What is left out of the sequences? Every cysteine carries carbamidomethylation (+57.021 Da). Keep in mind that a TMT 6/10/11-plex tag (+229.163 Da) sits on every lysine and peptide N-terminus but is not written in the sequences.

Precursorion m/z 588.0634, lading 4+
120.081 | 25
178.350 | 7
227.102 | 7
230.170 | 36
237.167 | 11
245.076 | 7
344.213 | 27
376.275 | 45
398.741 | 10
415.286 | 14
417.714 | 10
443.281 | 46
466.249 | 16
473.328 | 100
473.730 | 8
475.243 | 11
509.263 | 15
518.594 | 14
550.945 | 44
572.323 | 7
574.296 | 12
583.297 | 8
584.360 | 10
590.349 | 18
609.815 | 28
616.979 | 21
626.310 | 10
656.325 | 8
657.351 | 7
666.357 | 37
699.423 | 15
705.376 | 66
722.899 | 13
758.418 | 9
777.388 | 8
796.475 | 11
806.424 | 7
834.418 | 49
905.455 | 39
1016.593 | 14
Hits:
1. NVFDEAILAALEPPEPK and a calcium ion in place of two protons (+37.947 Da), position not fixed by the fragments: 90%
Measured neutral mass: 2348.224 Da
Marked peaks:
120.081 | 25 = imm F
178.350 | 7 = ?
227.102 | 7 = PE internal
230.170 | 36 = tag ion
237.167 | 11 = y2^2
245.076 | 7 = DE internal
344.213 | 27 = b1
376.275 | 45 = y1
398.741 | 10 = y5^2
415.286 | 14 = a2
417.714 | 10 = ?
443.281 | 46 = b2
466.249 | 16 = ?
473.328 | 100 = y2
473.730 | 8 = ?
475.243 | 11 = ?
509.263 | 15 = ?
518.594 | 14 = ?
550.945 | 44 = ?
572.323 | 7 = ?
574.296 | 12 = y8^2
583.297 | 8 = ?
584.360 | 10 = y3-18
590.349 | 18 = b3
609.815 | 28 = y9^2
616.979 | 21 = ?
626.310 | 10 = ?
656.325 | 8 = ?
657.351 | 7 = y10-18^2
666.357 | 37 = y10^2
699.423 | 15 = y4
705.376 | 66 = b4
722.899 | 13 = y11^2
758.418 | 9 = y12^2
777.388 | 8 = ?
796.475 | 11 = y5
806.424 | 7 = a5
834.418 | 49 = b5
905.455 | 39 = b6
1016.593 | 14 = ?

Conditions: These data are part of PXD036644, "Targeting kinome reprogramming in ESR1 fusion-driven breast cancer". Organisms in this study: Homo sapiens and Mus musculus. Sample conditions: material: patient-derived xenograft tumor; clinical group: ER-positive breast cancer; fraction: 05. Proteolysis: trypsin. Note that the data were acquired on LTQ Orbitrap with HCD fragmentation.